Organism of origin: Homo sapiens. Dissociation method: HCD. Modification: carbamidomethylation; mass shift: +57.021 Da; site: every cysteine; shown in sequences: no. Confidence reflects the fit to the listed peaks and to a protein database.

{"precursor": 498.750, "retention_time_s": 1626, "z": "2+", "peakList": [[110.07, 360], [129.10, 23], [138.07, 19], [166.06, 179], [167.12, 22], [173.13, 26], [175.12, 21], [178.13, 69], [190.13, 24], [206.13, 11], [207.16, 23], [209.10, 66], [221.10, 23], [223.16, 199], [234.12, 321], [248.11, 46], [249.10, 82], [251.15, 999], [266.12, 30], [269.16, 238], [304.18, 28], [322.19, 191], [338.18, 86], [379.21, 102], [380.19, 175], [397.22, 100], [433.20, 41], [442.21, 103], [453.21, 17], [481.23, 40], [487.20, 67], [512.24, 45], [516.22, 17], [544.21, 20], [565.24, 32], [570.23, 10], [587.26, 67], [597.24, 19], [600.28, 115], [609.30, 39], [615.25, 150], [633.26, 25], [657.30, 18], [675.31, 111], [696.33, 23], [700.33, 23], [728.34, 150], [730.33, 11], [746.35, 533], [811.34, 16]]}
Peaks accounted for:
- 269.16: y2
- 397.22: y3
- 512.24: y4
- 675.31: y5
- 746.35: y6
- 442.21: y7²⁺
- 251.15: b2
- 322.19: b3
- 600.28: b5
- 728.34: b6
- 433.20: b7²⁺
- 379.21: y3-H2O
- 380.19: y3-NH3
- 248.11: y4-NH3²⁺
- 657.30: y5-H2O
- 304.18: b3-H2O
- 234.12: b4-H2O²⁺
- 223.16: a2
- 209.10: internal HA
- 266.12: internal QH
- 487.20: internal HAYD
- 544.21: internal YDQH
- 110.07: immonium H
Peptide call: LHAYDQHL
Match confidence: 0.99
Modified residues: none | Elemental formula: C45H65N13O13 | Bonds covered: 7 of 7 | Precursor neutral mass: 995.485 Da | Residues whose order the peaks leave open: none